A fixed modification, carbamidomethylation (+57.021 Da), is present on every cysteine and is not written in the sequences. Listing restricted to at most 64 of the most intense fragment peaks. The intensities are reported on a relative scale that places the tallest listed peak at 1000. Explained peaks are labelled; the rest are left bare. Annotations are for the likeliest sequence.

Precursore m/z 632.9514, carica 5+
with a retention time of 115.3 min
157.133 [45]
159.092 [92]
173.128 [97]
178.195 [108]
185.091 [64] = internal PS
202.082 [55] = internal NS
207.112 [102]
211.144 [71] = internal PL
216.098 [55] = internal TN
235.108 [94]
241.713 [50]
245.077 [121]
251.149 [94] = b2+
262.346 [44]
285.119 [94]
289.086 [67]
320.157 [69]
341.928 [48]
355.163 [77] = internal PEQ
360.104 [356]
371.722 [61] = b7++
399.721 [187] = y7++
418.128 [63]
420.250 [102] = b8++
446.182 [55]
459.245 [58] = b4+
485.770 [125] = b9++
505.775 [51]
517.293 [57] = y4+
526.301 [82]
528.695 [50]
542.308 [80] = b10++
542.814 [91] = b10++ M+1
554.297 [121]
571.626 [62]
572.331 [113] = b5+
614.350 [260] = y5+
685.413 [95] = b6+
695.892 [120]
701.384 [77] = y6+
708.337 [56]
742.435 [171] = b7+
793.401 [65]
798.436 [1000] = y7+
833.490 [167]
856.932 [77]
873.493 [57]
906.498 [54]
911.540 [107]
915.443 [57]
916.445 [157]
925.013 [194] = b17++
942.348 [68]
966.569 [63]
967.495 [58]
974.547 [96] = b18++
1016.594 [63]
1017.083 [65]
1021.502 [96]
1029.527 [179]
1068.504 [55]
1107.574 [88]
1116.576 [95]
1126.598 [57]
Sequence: HLHAILGPMLLNRPLDGVTNSLPSPEQLK (99%)
Chemical formula: C141H234N40O40S; Calculated mass: 3159.7227 Da; Matched intensity: 46%; Cleavages seen: 14 of 28; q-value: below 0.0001; Protein: 1-phosphatidylinositol 4,5-bisphosphate phosphodiesterase delta-1 (PLCD1, P51178); Location: 404-432; Protein's organism: Homo sapiens

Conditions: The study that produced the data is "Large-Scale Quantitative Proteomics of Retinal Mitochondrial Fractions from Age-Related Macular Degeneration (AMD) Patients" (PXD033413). The sample was prepared from Homo sapiens. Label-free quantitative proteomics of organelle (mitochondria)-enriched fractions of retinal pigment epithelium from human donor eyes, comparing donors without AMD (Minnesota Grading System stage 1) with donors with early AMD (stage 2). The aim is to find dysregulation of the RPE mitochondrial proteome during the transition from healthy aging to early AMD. The peptides result from digestion with trypsin. Mass spectrometer: Orbitrap Fusion Lumos.